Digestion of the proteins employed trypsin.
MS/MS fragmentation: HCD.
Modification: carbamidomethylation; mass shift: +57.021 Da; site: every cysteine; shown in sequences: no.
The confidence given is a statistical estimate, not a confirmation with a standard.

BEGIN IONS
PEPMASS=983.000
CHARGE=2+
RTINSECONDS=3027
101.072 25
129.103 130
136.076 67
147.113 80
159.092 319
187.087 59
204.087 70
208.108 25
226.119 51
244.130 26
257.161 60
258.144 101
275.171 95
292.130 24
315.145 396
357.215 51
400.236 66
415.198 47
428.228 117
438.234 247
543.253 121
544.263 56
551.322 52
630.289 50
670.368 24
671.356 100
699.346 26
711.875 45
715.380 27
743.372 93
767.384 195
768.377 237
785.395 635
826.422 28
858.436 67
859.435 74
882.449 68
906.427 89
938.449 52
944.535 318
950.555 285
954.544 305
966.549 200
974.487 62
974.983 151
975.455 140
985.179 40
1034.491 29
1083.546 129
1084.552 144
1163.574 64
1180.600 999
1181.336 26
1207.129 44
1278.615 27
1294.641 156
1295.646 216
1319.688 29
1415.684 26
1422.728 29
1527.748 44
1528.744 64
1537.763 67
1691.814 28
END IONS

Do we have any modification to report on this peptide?
No modification to report.

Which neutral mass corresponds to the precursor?
It is 1963.985 Da, since (m/z − 1.00728) × 2 gives that value.

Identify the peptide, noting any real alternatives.
AGWLDKNPPQGSYIYQK [99%]

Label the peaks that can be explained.
147.113  y1
275.171  y2
438.234  y3
551.322  y4
858.436  y7
1083.546  y9
1180.600  y10
1294.641  y11
1422.728  y12
711.875  y12++
1537.763  y13
315.145  b3
428.228  b4
543.253  b5
671.356  b6
785.395  b7
882.449  b8
1527.748  b14
129.103  y1-H2O
257.161  y2-H2O
258.144  y2-NH3
1163.574  y10-NH3
767.384  b7-H2O
768.377  b7-NH3
101.072  a2
400.236  a4
974.487  precursor-NH3++
226.119  PQ internal
244.130  DK internal
292.130  YQ internal
357.215  LDK internal
415.198  WLD internal
630.289  PPQGSY internal
136.076  immonium Y
159.092  immonium W
859.435  y7 M+1
1084.552  y9 M+1
1295.646  y11 M+1
1528.744  b14 M+1

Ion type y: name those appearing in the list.
y1, y2, y3, y4, y7, y9, y10, y11, y12 and y13.